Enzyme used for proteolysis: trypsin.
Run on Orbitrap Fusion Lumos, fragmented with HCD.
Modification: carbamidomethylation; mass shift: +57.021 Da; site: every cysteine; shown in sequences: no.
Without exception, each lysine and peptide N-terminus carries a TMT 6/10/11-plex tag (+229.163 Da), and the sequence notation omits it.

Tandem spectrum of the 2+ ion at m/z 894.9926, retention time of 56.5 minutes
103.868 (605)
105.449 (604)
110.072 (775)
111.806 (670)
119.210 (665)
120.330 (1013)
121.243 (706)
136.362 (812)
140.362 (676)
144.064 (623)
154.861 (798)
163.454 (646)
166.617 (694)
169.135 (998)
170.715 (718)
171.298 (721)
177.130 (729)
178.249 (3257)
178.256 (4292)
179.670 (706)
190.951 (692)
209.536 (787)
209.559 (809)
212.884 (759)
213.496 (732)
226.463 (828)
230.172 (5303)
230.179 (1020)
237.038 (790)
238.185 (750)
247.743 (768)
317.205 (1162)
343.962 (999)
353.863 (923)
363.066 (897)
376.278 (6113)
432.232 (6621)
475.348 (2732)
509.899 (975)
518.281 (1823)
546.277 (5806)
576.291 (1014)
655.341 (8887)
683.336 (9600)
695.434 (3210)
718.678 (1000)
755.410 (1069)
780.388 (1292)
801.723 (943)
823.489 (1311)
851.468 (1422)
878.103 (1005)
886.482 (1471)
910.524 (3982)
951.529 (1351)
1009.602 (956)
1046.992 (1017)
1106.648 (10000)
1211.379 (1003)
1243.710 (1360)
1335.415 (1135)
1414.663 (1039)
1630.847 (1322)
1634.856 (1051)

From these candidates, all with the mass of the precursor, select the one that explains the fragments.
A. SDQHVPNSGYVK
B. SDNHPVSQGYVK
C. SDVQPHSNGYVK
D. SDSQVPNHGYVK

Option B: SDNHPVSQGYVK.

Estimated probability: 99%
Marked peaks:
110.07 immonium H
230.17 tag ion
317.21 b1
376.28 y1
432.23 b2
475.35 y2
518.28 a3
546.28 b3
576.29 b9^2
655.34 a4
683.34 b4
695.43 y4
780.39 b5
823.49 y5
886.48 precursor-NH3^2
910.52 y6
1009.60 y7
1106.65 y8
1243.71 y9